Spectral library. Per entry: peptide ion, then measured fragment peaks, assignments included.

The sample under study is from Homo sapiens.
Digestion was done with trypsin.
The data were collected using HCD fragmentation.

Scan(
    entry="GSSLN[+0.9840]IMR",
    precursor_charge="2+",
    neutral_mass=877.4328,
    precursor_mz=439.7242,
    peaks={117.0664: (8, "a2+"), 120.0809: 2, 126.0917: 7, 127.0507: (2, "b2-H2O+"), 129.1027: 5, 130.0864: 1, 136.0761: 7, 145.0608: (8, "b2+"), 147.1130: 2, 155.1182: 17, 158.0924: (3, "y1-NH3+"), 169.0606: 3, 169.1339: 1, 171.0762: 2, 173.1286: (35, "internal-SL-CO"), 174.0696: 1, 175.1190: (31, "y1+"), 183.1129: (3, "internal-SL-H2O"), 186.0867: 1, 196.0718: 8, 197.1283: 2, 201.1238: (11, "internal-SL"), 203.1215: 2, 207.1123: 2, 212.1404: 5, 214.0821: (19, "b3-H2O+"), 217.1367: 1, 229.1178: (7, "internal-LN[+0.9840]"), 235.1447: 2, 252.1338: 6, 264.1337: 1, 280.1292: 2, 281.1613: 4, 289.1321: (9, "y2-NH3+"), 298.1399: (10, "internal-SLN[+0.9840]-H2O"), 299.1713: 7, 306.1595: (25, "y2+"), 316.1488: (3, "internal-SLN[+0.9840]"), 327.1683: (1, "b4-H2O+"), 344.6924: 2, 358.6909: (3, "y6-H2O++"), 384.2062: 1, 387.2024: 1, 402.2086: (1, "y7-H2O++"), 411.2226: 2, 419.2436: (63, "y3+"), 421.2426: 5, 430.7155: (2, "precursor-H2O++"), 432.2567: 2, 486.2691: 5, 516.2567: (2, "y4-H2O+"), 517.2504: 5, 533.2872: 2, 534.2709: (100, "y4+"), 536.2697: 7, 545.3403: 2, 610.4814: 1, 615.3922: 2, 647.3552: (25, "y5+"), 650.3699: 1, 675.7844: 2, 677.3868: 2, 716.3805: (2, "y6-H2O+"), 734.3852: (24, "y6+")}
)
Certainty: firm

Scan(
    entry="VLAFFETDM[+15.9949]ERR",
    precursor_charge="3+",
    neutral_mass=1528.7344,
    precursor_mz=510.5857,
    peaks={110.0719: 2, 112.0875: (3, "imm. R-NH3"), 120.0811: (39, "imm. F"), 129.1026: 3, 130.0865: 2, 147.1129: 3, 157.1340: (5, "internal-LA-CO"), 175.1192: (20, "y1+"), 185.1305: (5, "internal-LA"), 185.1651: (100, "a2+"), 191.1181: (18, "internal-AF-CO"), 213.1599: (50, "b2+"), 219.1131: (12, "internal-AF"), 249.1238: (5, "internal-FE-CO"), 267.1493: 8, 272.1539: (1, "y4-CH4SO++"), 277.1183: (7, "internal-FE"), 284.1974: (10, "b3+"), 285.1346: 3, 295.1446: (4, "y4-H2O++"), 304.1539: (2, "y4++"), 313.2101: (3, "y2-H2O+"), 314.1906: (2, "y2-NH3+"), 321.1599: 2, 331.2203: (18, "y2+"), 366.1821: (5, "internal-AFF"), 424.1845: (2, "internal-FFE"), 443.2391: (1, "y3-NH3+"), 493.1960: (2, "internal-FETD"), 495.2248: (2, "internal-AFFE"), 518.2465: (5, "y8-CH4SO++"), 526.2745: 3, 543.3011: (8, "y4-CH4SO+"), 550.2434: (4, "y8++"), 584.2803: 2, 591.7819: (6, "y9-CH4SO++"), 607.2999: (5, "y4+"), 623.7793: (4, "y9++"), 627.2998: (24, "y10-CH4SO++"), 636.3346: 2, 641.3032: 3, 650.2943: (1, "y10-H2O++"), 659.2990: (12, "y10++"), 683.8424: (5, "y11-CH4SO++"), 705.3000: (2, "y5-NH3+"), 711.3000: 1, 715.8363: (3, "y11++"), 735.4083: 2, 742.3470: 6, 759.3788: (2, "y6-CH4SO+"), 806.3413: (5, "y6-NH3+"), 828.3824: 2, 861.3746: 1, 871.3924: 6, 888.4171: (2, "y7-CH4SO+"), 935.3885: (5, "y7-NH3+"), 975.4595: 1, 1018.4644: 5, 1035.4916: (2, "y8-CH4SO+"), 1036.4808: 1, 1079.4739: 2, 1080.4967: 1, 1082.4586: (3, "y8-NH3+"), 1097.4846: 3}
)
Certainty: firm

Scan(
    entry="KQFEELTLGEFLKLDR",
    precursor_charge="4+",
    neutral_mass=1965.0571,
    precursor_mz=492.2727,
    peaks={116.2939: 2, 119.9154: 2, 120.0810: (20, "b2-H2O++"), 128.6751: 2, 129.1030: 21, 130.0499: 3, 142.1228: 2, 143.1193: (2, "internal-LG-CO"), 159.0771: (3, "internal-GE-CO"), 160.5375: 2, 171.1135: (2, "internal-LG"), 175.1194: (25, "y1+"), 181.4979: 2, 187.0708: (4, "internal-GE"), 187.1445: (41, "internal-LT-CO"), 197.1295: (3, "internal-LT-H2O"), 212.1388: 3, 215.1398: (16, "internal-LT"), 237.0622: 17, 240.1347: (3, "b2-NH3+"), 241.0831: 3, 249.1243: 3, 250.9868: 5, 257.1623: (3, "b2+"), 300.1569: (4, "internal-LGE"), 334.1406: (15, "internal-GEF"), 393.9662: 12, 396.2425: (28, "y6++"), 403.2308: (23, "y3+"), 404.5814: 4, 404.6281: 4, 406.1671: 4, 438.7257: (4, "b7++"), 451.7593: (4, "y7-H2O++"), 461.2625: 4, 472.2664: 4, 475.8311: 4, 479.9768: 5, 483.2667: 4, 483.5150: 14, 483.7648: 12, 487.7664: (4, "precursor-H2O++++"), 488.0205: (18, "precursor-NH3++++"), 488.2713: (7, "precursor-NH3++++ iso1"), 489.2755: (100, "y8++"), 515.2604: (6, "b4-H2O+"), 531.3254: (36, "y4+"), 533.2743: (13, "b4+"), 545.8184: (86, "y9++"), 587.3345: (4, "y10-H2O++"), 596.3401: (50, "y10++"), 601.3318: 6, 644.3078: (6, "b5-H2O+"), 644.4080: (27, "y5+"), 662.3154: (58, "b5+"), 699.8901: 5, 775.4008: (15, "b6+"), 791.4802: (17, "y6+"), 858.4349: (12, "b7-H2O+"), 876.4541: (7, "b7+"), 977.5464: (42, "y8+"), 1292.5818: 4, 1337.2094: 5, 1446.4720: 4}
)
Certainty: firm

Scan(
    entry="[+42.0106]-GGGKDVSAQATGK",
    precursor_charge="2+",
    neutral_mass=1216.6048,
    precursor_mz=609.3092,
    peaks={106.5745: 3, 113.3235: 3, 124.6954: 3, 127.9153: 3, 129.1018: (22, "y1-H2O+"), 139.0497: (5, "b2-H2O+"), 147.1120: (5, "y1+"), 155.9754: 3, 186.1236: (7, "y2-H2O+"), 188.0614: 3, 193.8917: 3, 204.1340: (11, "y2+"), 255.7794: 3, 305.1821: (14, "y3+"), 376.2199: (6, "y4+"), 382.4745: 3, 405.9699: 3, 415.2098: 3, 439.1919: (11, "b5-H2O+"), 457.2052: (7, "b5+"), 457.7926: 3, 469.5422: 3, 504.2705: (4, "y5+"), 523.9037: 3, 538.2583: (6, "b6-H2O+"), 545.9926: 3, 546.0524: 3, 552.2828: 3, 556.2759: (5, "b6+"), 559.7991: (5, "y12++"), 575.3102: (7, "y6+"), 591.2972: 8, 591.7909: 5, 600.3035: (100, "precursor-H2O++"), 662.3438: (21, "y7+"), 761.4197: (12, "y8+"), 876.4409: (33, "y9+"), 924.0236: 3, 1015.4388: 3, 1046.8762: 4, 1061.5558: (4, "y11+"), 1175.0765: 4}
)
Certainty: firm